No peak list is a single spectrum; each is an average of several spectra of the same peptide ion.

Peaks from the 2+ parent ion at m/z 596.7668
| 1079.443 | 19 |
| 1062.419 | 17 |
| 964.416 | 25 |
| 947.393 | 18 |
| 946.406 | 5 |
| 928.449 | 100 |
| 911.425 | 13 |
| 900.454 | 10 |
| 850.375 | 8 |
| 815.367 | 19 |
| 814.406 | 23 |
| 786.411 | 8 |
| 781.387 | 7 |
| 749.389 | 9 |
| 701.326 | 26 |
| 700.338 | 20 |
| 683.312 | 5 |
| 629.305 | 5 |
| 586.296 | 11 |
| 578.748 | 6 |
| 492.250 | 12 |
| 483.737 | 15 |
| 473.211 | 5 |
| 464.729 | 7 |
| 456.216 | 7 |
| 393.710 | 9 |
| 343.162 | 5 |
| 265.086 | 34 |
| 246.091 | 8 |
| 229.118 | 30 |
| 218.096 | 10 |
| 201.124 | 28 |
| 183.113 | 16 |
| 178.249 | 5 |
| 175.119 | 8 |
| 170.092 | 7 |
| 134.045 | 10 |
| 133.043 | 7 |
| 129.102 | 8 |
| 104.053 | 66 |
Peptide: LDNSRDLNMD
How sure: 99%
Not ruled out: -
Modified residues: none; Elemental formula: C46H77N15O20S; Intensity explained: 77%; Bonds covered: 8 of 9
Annotation:
| 1079.443 | 19 | <y9>
| 1062.419 | 17 | <y9-NH3>
| 964.416 | 25 | <y8>
| 947.393 | 18 | <y8-NH3>
| 946.406 | 5 | <y8-H2O>
| 928.449 | 100 | <b8>
| 911.425 | 13 | <b8-NH3>
| 900.454 | 10 | <a8>
| 850.375 | 8 | <y7>
| 815.367 | 19 | <?>
| 814.406 | 23 | <b7>
| 786.411 | 8 | <a7>
| 781.387 | 7 | <?>
| 749.389 | 9 | <?>
| 701.326 | 26 | <b6>
| 700.338 | 20 | <?>
| 683.312 | 5 | <b6-H2O>
| 629.305 | 5 | <?>
| 586.296 | 11 | <b5>
| 578.748 | 6 | <?>
| 492.250 | 12 | <?>
| 483.737 | 15 | <?>
| 473.211 | 5 | <internal DNSR>
| 464.729 | 7 | <b8^2>
| 456.216 | 7 | <b8-NH3^2>
| 393.710 | 9 | <?>
| 343.162 | 5 | <b3>
| 265.086 | 34 | <y2>
| 246.091 | 8 | <internal NM>
| 229.118 | 30 | <b2>
| 218.096 | 10 | <internal NM-CO>
| 201.124 | 28 | <a2>
| 183.113 | 16 | <?>
| 178.249 | 5 | <?>
| 175.119 | 8 | <?>
| 170.092 | 7 | <?>
| 134.045 | 10 | <y1>
| 133.043 | 7 | <?>
| 129.102 | 8 | <?>
| 104.053 | 66 | <immonium M>

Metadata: The sample was sourced from Homo sapiens. Fragmentation was done with HCD.